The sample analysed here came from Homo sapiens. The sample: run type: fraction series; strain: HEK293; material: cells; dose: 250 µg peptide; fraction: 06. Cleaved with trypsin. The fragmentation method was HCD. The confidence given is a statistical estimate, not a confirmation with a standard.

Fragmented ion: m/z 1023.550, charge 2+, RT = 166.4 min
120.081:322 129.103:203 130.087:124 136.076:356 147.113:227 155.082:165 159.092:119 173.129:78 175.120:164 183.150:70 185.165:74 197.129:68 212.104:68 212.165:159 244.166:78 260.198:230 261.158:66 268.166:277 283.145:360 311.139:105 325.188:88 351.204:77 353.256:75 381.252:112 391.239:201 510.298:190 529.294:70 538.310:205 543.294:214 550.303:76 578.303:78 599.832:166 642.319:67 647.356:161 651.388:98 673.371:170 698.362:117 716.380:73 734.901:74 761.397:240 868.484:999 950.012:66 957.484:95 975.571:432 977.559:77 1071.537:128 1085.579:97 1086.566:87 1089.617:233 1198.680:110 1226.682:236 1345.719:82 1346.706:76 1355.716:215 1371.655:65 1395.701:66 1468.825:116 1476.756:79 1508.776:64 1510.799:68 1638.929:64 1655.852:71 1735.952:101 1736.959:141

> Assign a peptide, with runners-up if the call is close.
FYPGLLEHNPNLLFMLK
ID confidence: 0.99

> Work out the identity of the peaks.
mz,ion
120.081,immonium F
129.103,y1-H2O
130.087,y1-NH3
136.076,immonium Y
147.113,y1
155.082,int PG
212.104,int NP
260.198,y2
261.158,int LF
268.166,int PGL
283.145,a2
311.139,b2
325.188,int PNL
381.252,int PGLL
391.239,y3
538.310,y4
550.303,a5
578.303,b5
647.356,int PGLLEH
651.388,y5
673.371,b6-H2O
698.362,b12(2+)
716.380,int PNLLFM
734.901,y12(2+)
868.484,y15(2+)
950.012,y16(2+)
957.484,b8
975.571,y8
1071.537,b9
1089.617,y9
1226.682,y10
1355.716,y11
1395.701,b12
1468.825,y12
1508.776,b13
1638.929,y14
1655.852,b14
1735.952,y15
1736.959,y15 iso1

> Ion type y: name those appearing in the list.
y1, y2, y3, y4, y5, y8, y9, y10, y11, y12, y14, y15 and y16.

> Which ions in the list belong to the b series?
b2, b5, b8, b9, b12, b13 and b14.

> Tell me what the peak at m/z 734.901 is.
Peak m/z 734.901 -> y12(2+): the last 12 residues (LEHNPNLLFMLK), charge 2+.